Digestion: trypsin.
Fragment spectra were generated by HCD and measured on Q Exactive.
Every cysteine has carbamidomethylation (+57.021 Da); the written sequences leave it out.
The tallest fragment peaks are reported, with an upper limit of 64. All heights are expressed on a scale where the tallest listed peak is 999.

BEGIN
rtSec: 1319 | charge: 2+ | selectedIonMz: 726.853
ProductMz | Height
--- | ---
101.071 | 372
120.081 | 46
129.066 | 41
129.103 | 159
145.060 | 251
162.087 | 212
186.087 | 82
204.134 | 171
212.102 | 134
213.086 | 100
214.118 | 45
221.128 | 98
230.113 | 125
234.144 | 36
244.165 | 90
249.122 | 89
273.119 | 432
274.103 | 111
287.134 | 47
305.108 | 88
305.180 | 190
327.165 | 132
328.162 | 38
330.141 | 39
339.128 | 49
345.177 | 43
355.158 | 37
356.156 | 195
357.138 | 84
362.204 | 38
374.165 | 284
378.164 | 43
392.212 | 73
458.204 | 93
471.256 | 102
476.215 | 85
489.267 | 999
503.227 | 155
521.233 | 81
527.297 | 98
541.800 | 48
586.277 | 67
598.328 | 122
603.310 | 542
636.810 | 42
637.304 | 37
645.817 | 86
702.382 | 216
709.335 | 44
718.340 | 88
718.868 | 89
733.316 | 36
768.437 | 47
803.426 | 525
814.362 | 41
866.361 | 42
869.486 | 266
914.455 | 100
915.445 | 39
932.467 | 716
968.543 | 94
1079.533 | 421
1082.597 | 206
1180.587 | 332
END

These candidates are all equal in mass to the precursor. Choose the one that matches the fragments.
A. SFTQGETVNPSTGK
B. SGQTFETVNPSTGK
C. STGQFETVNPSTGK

B. For the b and y ions, the match counts are 9 for A, 14 for B and 11 for C.

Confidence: almost certain, 99%
Marked peaks: y2 +GK (204.134); y3 +T (305.180); y4 +S (392.212); y5 +P (489.267); y6 +N (603.310); y7 +V (702.382); y8 +T (803.426); y9 +E (932.467); y10 +F (1079.533); y11 +T (1180.587); b2 +SG (145.060); b3 +Q (273.119); b4 +T (374.165); b5 +F (521.233); y1-H2O (129.103); y5-H2O (471.256); y6-NH3 (586.277); y9-H2O (914.455); y9-NH3 (915.445); y12-H2O 2+ (645.817); b4-H2O (356.156); b4-NH3 (357.138); b5-H2O (503.227); b7-H2O (733.316); precursor-NH3 2+ (718.340); int. GQ (186.087); int. NP (212.102); int. VN (214.118); int. TF-CO (221.128); int. QT (230.113); int. TF (249.122); int. GQT (287.134); int. TFE (378.164); imm(Q) (101.071); imm(F) (120.081)